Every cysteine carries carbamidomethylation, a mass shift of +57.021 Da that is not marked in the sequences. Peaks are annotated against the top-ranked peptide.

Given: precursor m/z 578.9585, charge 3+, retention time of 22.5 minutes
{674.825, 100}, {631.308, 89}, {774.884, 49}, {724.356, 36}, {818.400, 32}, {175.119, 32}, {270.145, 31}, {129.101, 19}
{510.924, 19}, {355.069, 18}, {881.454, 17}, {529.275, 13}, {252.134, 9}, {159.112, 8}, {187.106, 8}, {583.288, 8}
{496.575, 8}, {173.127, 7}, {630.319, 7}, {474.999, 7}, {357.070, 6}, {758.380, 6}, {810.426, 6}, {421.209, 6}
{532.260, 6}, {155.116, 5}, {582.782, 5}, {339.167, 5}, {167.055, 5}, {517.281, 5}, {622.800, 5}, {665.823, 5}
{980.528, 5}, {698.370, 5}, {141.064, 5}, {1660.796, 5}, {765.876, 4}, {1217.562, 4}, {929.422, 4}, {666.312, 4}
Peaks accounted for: 159.11 -> a2, 175.12 -> y1, 187.11 -> b2, 270.15 -> b3-H2O, 517.28 -> y4, 532.26 -> y10(2+), 582.78 -> y11(2+), 583.29 -> y11(2+) 13C, 622.80 -> y12-NH3(2+), 631.31 -> y12(2+), 665.82 -> y13-H2O(2+), 666.31 -> y13-NH3(2+), 674.83 -> y13(2+), 724.36 -> y14(2+), 765.88 -> y15-H2O(2+), 774.88 -> y15(2+), 818.40 -> y16(2+)
Hits:
#1 VSTVSPTTSVSGDRGER, 99%
PTMs: none; Theoretical neutral mass: 1733.8544 Da; Precursor mass error: -0.4 ppm; Share of listed intensity explained: 69%; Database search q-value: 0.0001; Organism: Toxoplasma gondii

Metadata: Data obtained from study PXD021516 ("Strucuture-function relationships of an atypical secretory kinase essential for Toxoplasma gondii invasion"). The sample was obtained from Toxoplasma gondii GT1. RON4 immunoprecipitate run into SDS-PAGE gel, in-gel trypsin digestion, nanoLC (Easy nLC 1000, C18) on Q Exactive Plus Orbitrap. Digestion enzyme: trypsin. Data were collected on Q Exactive Plus.